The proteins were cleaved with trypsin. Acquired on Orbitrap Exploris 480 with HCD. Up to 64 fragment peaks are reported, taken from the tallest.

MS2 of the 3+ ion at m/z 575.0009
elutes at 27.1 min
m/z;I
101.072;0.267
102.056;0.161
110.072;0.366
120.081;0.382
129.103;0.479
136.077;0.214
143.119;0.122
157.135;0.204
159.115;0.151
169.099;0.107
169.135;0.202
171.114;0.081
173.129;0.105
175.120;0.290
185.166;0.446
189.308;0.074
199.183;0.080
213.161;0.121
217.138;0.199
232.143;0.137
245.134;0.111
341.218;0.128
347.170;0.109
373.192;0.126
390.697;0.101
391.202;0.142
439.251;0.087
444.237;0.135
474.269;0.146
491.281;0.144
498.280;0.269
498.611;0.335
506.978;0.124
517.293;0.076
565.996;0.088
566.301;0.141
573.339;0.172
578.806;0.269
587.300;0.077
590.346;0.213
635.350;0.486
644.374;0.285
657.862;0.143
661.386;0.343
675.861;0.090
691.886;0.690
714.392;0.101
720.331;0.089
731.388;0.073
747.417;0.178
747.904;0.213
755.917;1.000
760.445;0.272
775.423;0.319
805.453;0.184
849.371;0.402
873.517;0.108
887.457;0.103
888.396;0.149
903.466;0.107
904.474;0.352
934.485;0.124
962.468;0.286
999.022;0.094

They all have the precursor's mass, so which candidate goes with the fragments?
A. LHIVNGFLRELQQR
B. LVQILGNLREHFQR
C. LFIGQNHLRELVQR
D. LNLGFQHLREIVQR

B, LVQILGNLREHFQR. The b and y ions that match come to 3 for A, 9 for B, 3 for C and 5 for D.

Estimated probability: 99%
Annotated peaks:
* 175.12 = y(1)
* 587.30 = y(4)
* 578.81 = y(9)(2+)
* 635.35 = y(10)(2+)
* 691.89 = y(11)(2+)
* 755.92 = y(12)(2+)
* 805.45 = y(13)(2+)
* 213.16 = b(2)
* 341.22 = b(3)
* 747.42 = y(12)-NH3(2+)
* 185.17 = a(2)
* 101.07 = imm Q
* 102.06 = imm E
* 110.07 = imm H
* 120.08 = imm F
Further peaks fit a co-eluting peptide: LMQMAVELGR [z=2] - y(2) 232.14, b(2) 245.13, b(3) 373.19, y(4) 474.27, y(5) 573.34, y(6) 644.37